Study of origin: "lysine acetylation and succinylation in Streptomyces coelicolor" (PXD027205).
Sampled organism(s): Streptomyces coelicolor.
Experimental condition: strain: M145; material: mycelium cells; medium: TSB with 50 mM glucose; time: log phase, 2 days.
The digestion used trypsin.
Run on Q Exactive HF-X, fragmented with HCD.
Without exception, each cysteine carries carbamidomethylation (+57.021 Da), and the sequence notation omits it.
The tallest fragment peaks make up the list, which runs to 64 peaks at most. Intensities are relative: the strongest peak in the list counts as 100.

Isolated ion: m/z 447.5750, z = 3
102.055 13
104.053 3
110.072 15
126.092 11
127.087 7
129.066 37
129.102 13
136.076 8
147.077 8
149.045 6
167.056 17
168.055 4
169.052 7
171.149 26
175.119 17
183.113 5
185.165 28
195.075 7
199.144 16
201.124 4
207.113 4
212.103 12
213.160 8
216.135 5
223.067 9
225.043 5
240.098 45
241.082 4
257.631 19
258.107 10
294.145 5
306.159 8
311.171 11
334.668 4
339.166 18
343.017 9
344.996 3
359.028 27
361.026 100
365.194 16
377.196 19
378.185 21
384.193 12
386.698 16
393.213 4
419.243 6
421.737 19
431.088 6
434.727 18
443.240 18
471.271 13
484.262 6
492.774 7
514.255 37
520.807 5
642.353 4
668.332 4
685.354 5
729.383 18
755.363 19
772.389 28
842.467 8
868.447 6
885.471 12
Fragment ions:
- 102.06: a1+
- 104.05: immonium M
- 110.07: immonium H
- 171.15: int. VV-CO
- 175.12: y1+
- 183.11: int. IS-H2O
- 185.17: int. VI-CO
- 199.14: int. VV
- 201.12: int. IS
- 213.16: int. VI
- 240.10: b2-H2O+
- 241.08: b2-NH3+
- 257.63: y4++
- 258.11: b2+
- 306.16: y2+
- 334.67: y5-NH3++
- 339.17: b3-H2O+
- 377.20: y3+
- 378.19: y6-NH3++
- 386.70: y6++
- 434.73: y7-NH3++
- 443.24: y7++
- 484.26: y8-NH3++
- 492.77: y8++
- 514.26: y4+
- 668.33: y5-NH3+
- 685.35: y5+
- 755.36: y6-NH3+
- 772.39: y6+
- 868.45: y7-NH3+
- 885.47: y7+
Call: EQVVISK[Carbamyl]HAMR [0.90]
PTMs: carbamylation on K7
Theoretical neutral mass: 1339.7031 Da
Intensity explained: 52%
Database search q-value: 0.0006
Taxon: Streptomyces coelicolor
Neutral mass: 1339.703 Da